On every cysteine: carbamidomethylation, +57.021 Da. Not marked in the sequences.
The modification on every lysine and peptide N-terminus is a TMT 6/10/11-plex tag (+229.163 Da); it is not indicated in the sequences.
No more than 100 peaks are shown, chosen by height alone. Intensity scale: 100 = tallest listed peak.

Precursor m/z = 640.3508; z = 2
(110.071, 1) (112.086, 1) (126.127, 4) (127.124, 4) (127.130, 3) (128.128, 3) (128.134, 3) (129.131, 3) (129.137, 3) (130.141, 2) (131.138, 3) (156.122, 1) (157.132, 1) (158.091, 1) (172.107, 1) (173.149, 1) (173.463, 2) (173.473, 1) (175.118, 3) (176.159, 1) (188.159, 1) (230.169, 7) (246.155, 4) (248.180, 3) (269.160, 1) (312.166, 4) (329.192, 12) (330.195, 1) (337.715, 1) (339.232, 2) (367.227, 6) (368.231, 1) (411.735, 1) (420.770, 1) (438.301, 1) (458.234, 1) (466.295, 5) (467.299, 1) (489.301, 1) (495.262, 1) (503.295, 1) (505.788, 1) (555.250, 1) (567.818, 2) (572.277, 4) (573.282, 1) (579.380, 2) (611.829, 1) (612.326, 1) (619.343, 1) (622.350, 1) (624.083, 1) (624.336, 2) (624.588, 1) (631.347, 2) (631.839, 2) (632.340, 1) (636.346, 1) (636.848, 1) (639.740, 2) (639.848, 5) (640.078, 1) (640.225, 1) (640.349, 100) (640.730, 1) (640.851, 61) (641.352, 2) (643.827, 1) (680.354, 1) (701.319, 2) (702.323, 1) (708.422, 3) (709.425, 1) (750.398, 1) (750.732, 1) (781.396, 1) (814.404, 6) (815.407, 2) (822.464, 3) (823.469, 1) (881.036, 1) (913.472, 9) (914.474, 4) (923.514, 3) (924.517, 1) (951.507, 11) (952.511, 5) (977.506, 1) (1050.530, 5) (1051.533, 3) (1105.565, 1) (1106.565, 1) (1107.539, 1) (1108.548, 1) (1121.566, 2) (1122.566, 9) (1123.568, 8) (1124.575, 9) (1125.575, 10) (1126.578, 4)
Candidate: HVLENEPGR, probability 99%
PTMs: only the fixed ones | Elemental formula: C52[13C]4H91N16[15N]O17 | Theoretical neutral mass: 1278.6883 Da | Precursor error: -1.0 ppm | Share of listed intensity explained: 77% | Cleavages seen: 7 of 8 | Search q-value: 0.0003 | Protein match: Pyruvate dehydrogenase complex protein X component, mitochondrial (CTHT_0025050, G0S5Q0) | Species: Chaetomium thermophilum | Precursor neutral mass: 1278.687 Da
Peaks accounted for:
640.349 → p^2
640.851 → p^2 13C
329.192 → y3
951.507 → b6
913.472 → y8
230.169 → cleaved tag
367.227 → b1
814.404 → y7
952.511 → b6 13C
466.295 → b2
312.166 → y3-NH3
126.127 → reporter ion
127.124 → reporter ion
914.474 → y8 13C
572.277 → y5
127.130 → reporter ion
822.464 → b5
175.118 → y1
128.134 → reporter ion
708.422 → b4
128.128 → reporter ion
129.137 → reporter ion
923.514 → a6
131.138 → reporter ion
129.131 → reporter ion
579.380 → b3
641.352 → p^2 13C2
130.141 → reporter ion
815.407 → y7 13C
339.232 → a1
631.839 → p-NH3^2
701.319 → y6
631.347 → p-H2O^2
330.195 → y3 13C
823.469 → b5 13C
924.517 → a6 13C
110.071 → immonium H
632.340 → p-NH3^2 13C
411.735 → b5^2
709.425 → b4 13C
438.301 → a2
467.299 → b2 13C
573.282 → y5 13C
368.231 → b1 13C
112.086 → immonium R-NH3
555.250 → y5-NH3
702.323 → y6 13C
158.091 → y1-NH3
458.234 → y4

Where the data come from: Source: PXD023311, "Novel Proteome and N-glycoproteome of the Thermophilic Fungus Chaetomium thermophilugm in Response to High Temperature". Organism(s): Thermochaetoides thermophila. The sample: strain: CGMCC 3.17990; material: mycelium; medium: CCM medium; time: 3 days growth; temperature: 30, 50 and 55 °C mixed in one TMT set; fraction: 6. The sample was digested using trypsin. MS instrument: Q Exactive Plus | fragmentation: HCD.